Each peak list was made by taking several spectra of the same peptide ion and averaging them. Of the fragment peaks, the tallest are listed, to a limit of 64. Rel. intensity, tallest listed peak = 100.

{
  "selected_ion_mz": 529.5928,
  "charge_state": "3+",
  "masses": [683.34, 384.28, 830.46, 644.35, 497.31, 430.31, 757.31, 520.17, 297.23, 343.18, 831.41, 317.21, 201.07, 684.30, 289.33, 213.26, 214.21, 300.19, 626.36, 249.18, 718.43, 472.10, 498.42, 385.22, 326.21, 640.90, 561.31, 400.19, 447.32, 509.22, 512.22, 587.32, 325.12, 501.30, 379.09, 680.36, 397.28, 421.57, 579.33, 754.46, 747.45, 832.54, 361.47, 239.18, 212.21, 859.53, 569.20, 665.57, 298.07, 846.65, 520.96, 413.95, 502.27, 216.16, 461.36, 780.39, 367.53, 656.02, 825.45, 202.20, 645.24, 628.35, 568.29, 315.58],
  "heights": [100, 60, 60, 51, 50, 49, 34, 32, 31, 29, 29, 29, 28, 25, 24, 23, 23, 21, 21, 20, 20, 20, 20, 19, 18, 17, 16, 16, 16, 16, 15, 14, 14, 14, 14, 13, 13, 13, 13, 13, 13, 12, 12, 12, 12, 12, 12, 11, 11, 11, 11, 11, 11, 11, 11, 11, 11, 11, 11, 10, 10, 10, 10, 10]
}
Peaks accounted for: y5 (497.31) | y6 +E (626.36) | y7 +G (683.34) | y8 +F (830.46) | y11^2 +DDI (587.32) | b4 (343.18) | b7 +ADD (644.35) | b8 +I (757.31) | b8^2 (379.09) | b4-18 (325.12) | y5 13C (498.42) | b7 13C (645.24) | y7 13C (684.30) | y8 13C (831.41)
ID: AAAEADDIFGEL(+6)SSGK (confidence 99%)
Modifications: a heavy SILAC label on L12; Bonds covered: 7 of 15; Protein: Tol-Pal system protein TolA (tolA, P19934); Protein positions: 290-305; Species: Escherichia coli; Order not shown by the fragments: A1-E4, L12-K16

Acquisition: The sample was sourced from Escherichia coli. The experiment used HCD for fragmentation. The fragment scans are low resolution (about ±0.5 m/z).